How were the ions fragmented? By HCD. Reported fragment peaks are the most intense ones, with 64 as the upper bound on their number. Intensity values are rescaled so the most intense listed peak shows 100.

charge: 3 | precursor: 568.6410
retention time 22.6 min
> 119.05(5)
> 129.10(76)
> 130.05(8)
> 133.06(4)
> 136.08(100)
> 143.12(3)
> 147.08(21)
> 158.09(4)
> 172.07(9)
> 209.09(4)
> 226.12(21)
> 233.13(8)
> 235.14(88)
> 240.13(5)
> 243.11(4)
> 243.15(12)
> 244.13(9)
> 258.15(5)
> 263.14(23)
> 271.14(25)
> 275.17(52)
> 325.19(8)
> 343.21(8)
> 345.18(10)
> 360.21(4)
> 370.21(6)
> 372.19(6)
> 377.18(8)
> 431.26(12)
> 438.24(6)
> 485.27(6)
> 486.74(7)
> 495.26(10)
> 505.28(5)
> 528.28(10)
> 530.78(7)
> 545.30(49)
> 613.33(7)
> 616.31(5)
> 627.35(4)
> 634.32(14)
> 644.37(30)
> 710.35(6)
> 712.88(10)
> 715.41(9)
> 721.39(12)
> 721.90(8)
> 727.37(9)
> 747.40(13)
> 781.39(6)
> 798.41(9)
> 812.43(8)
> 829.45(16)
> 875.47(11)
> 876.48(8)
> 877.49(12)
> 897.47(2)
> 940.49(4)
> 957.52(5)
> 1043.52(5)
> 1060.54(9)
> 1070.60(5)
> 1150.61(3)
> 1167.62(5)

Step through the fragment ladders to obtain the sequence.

The precursor is at m/z 568.6410, its charge is 3+, and its neutral mass is 1702.901 Da.

y series, C-terminal end first, starting from the mass of water plus a proton (19.018):
y1 147.08: +128.06 = Q
y2 275.17: +128.09 = K
y? 431.26: +156.09 = a gap (could be R, or G + V, in either order)
y? 545.30: +114.04 = N
y? 644.37: +99.07 = V
y? 715.41: +71.04 = A
y? 829.45: +114.04 = N
y? 957.52: +128.07 = Q
y? 1070.60: +113.08 = L/I
From the last y ion to the whole peptide (MH+): 633.31 = a stretch that the mass alone does not identify

b series, reading in from the N-terminus, initial value a proton (1.007):
b2 263.14: +262.13 = a gap (could be V + Y, in either order)
b3 377.18: +114.04 = N
b4 505.28: +128.10 = K
b5 634.32: +129.04 = E
b6 747.40: +113.08 = L/I
b7 875.47: +128.07 = Q
b9 1060.54: +185.07 = a gap (could be A + N, or G + Q, in either order)

What the steps support is <262.13>NKELQNAVN<156.09>KQ; they leave the rest open. Read L as L or I.

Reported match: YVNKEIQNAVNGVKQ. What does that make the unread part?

YV accounts for the 262.13 gap (calc. 262.132).
GV accounts for the 156.09 gap (calc. 156.090).
Peptide mass: 1702.900 Da (calculated).

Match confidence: almost certain, 99%
Peak labels:
- y1-NH3, 130.05
- imm Y, 136.08
- y1, 147.08
- int. NG, 172.07
- a2, 235.14
- int. QN, 243.11
- int. NK, 243.15
- y2-NH3, 258.15
- b2, 263.14
- int. VNG, 271.14
- y2, 275.17
- int. VNGV, 370.21
- int. NKE, 372.19
- b3, 377.18
- y4, 431.26
- b7 2+, 438.24
- int. NKEI, 485.27
- b8-NH3 2+, 486.74
- b8 2+, 495.26
- b4, 505.28
- y5-NH3, 528.28
- b9 2+, 530.78
- y5, 545.30
- b5-H2O, 616.31
- y6-NH3, 627.35
- b5, 634.32
- y6, 644.37
- y13-NH3 2+, 712.88
- y7, 715.41
- y13 2+, 721.39
- b6, 747.40
- y8-NH3, 812.43
- y8, 829.45
- b7, 875.47
- y9-NH3, 940.49
- y9, 957.52
- b9-NH3, 1043.52
- b9, 1060.54
- y10, 1070.60